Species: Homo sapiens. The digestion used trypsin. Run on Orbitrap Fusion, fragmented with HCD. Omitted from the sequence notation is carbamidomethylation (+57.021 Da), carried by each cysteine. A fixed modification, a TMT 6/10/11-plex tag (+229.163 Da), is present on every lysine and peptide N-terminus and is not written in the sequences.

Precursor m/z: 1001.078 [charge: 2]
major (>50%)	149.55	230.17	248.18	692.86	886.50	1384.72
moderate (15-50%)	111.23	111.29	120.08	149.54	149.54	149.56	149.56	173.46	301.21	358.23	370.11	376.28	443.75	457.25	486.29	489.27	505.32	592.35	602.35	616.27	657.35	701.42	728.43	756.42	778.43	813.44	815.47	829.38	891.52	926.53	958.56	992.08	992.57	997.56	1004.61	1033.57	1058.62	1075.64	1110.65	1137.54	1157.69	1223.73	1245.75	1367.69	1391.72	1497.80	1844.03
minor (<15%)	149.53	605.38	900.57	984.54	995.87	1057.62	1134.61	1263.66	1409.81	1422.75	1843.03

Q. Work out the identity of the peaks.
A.
y1 +K	376.28
y2 +E	505.32
y3 +S	592.35
y4 +W	778.43
y5 +L	891.52
y6 +L	1004.61
y7 +A	1075.64
y9 +GL	1245.75
b1 +A	301.21
b2 +G	358.23
b3 +Q	486.29
b5 +GN	657.35
b6 +V	756.42
b7 +G	813.44
b8 +L	926.53
b9 +A	997.56
b10 +L	1110.65
b11 +L	1223.73
b12 +W	1409.81
y7-H2O	1057.62
a6	728.43
precursor-H2O^2	992.08
precursor-NH3^2	992.57
whole tag	230.17

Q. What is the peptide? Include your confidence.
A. AGQGNVGLALLWSEK
Match confidence: 99%

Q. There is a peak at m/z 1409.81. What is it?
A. The m/z 1409.81 peak is b12, meaning the first 12 residues (AGQGNVGLALLW), charge 1+.

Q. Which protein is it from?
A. Iron-sulfur cluster assembly factor IBA57, mitochondrial (IBA57, Q5T440), residues 312 to 326.

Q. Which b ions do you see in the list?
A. b1, b2, b3, b5, b6, b7, b8, b9, b10, b11 and b12.

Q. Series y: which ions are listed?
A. y1, y2, y3, y4, y5, y6, y7 and y9.